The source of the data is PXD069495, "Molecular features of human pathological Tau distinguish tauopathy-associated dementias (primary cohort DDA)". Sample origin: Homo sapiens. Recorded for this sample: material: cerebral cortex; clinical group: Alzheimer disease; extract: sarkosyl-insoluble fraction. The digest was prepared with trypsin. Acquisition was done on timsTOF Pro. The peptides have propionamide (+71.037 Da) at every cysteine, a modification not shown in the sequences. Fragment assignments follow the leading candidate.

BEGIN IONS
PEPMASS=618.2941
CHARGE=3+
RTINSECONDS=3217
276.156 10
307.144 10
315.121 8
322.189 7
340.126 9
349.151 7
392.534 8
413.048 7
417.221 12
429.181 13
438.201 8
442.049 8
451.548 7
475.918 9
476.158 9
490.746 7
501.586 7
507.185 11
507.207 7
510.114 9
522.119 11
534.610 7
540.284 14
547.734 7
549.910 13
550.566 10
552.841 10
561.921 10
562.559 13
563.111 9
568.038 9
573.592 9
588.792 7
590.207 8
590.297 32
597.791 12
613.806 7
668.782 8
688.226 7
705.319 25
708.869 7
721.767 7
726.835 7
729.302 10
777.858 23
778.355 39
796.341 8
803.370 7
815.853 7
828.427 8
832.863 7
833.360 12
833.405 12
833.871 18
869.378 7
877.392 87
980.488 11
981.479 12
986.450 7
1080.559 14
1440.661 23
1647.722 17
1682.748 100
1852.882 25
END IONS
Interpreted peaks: 276.156 is y2, 490.746 is y7++, 540.284 is y8++, 588.792 is y9-H2O++, 590.297 is y4, 597.791 is y9++, 705.319 is y5, 777.858 is y12++, 778.355 is y12++ M+1, 832.863 is y13-H2O++, 833.360 is y13-NH3++, 833.405 is y6, 877.392 is y14++, 980.488 is y7, 1682.748 is y13
Likeliest peptide: VAQDNMDVFKDQWEK, probability 0.99
Modified residues: none
Chemical formula: C81H121N21O27S
Calculated mass: 1851.8461 Da
Mass error: +7.7 ppm
Explained intensity: 45%
Bonds covered: 10 of 14
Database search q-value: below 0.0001
Source protein: Catenin alpha-2 (CTNNA2, P26232)
Organism: Homo sapiens
Residues whose order the peaks leave open: D4-M6, Q12-W13, E14-K15